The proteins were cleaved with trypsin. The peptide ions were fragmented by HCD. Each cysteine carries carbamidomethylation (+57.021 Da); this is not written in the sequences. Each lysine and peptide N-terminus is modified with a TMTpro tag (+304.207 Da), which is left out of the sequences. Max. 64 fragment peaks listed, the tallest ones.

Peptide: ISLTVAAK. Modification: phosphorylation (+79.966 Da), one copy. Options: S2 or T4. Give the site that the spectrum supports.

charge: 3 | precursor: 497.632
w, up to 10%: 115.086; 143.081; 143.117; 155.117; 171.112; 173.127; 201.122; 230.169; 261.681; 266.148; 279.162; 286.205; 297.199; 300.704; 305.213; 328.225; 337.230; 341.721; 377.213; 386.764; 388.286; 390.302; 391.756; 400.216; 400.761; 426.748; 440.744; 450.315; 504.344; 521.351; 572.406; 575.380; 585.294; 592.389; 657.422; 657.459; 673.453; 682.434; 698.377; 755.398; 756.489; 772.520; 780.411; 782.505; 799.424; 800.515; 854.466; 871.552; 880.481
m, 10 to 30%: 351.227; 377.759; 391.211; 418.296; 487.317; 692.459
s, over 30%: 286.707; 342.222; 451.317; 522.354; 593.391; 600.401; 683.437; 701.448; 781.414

S2 carries the modification: IS(+79.97)LTVAAK. On the basis of b2 at 585.294 and b3 at 698.377, the site that fits is S2, not T4.

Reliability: confident
Identified fragments:
y1	451.317
y2	522.354
y2^2	261.681
y3	593.391
y3^2	297.199
y4	692.459
b1	418.296
b2	585.294
b3	698.377
b4	799.424
y2-18	504.344
y3-18	575.380
b2-98	487.317
b3-98	600.401
b4-98	701.448
b4-18	781.414
b5-98	800.515
b5-18	880.481
b6-98	871.552
a1	390.302
AA-28 internal	115.086
AA internal	143.081
VA-28 internal	143.117
VA internal	171.112
TV-28 internal	173.127
TV internal	201.122
tag ion	305.213